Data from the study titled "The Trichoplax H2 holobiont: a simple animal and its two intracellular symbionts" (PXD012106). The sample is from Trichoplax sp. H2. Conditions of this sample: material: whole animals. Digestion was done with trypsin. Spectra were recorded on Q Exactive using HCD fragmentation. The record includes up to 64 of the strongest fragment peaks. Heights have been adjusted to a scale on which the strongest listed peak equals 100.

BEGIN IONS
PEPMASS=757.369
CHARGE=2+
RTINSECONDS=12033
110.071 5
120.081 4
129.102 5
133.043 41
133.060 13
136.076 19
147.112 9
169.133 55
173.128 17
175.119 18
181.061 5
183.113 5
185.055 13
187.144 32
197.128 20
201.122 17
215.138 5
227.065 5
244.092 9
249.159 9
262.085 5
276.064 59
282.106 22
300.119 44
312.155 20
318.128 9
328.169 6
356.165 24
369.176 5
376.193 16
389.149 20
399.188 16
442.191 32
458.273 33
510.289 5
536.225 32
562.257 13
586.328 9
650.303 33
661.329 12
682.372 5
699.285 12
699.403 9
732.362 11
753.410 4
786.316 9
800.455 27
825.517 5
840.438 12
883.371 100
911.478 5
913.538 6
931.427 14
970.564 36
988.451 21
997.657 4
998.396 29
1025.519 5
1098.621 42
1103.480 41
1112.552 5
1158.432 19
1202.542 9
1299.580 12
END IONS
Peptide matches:
1. TIPVDGPYMTYTR | 99%
PTMs: none
Elemental formula: C68H104N16O21S
Calculated monoisotopic mass: 1512.7283 Da
Protein match: Aldehyde dehydrogenase domain-containing protein (TRIADDRAFT_37388, B3RSM8)
Position in protein: 137-149
Neutral mass: 1512.723 Da
Order not shown by the fragments: T1-I2, P7-T12
Peak labels: {"y9": 1103.480, "y11^2": 650.303, "a2": 187.144, "y8": 988.451, "b2-H2O": 197.128, "imm Y": 136.076, "y1": 175.119, "y7": 931.427, "y11": 1299.580, "y10": 1202.542, "b2": 215.138}
Apparently also in the isolation window: DTTVQGLTLQPSVR (2+, m/z 757.91): b3 318.128, y4 458.273, y5 586.328, y7 800.455, y8 913.538, y9 970.564, y10 1098.621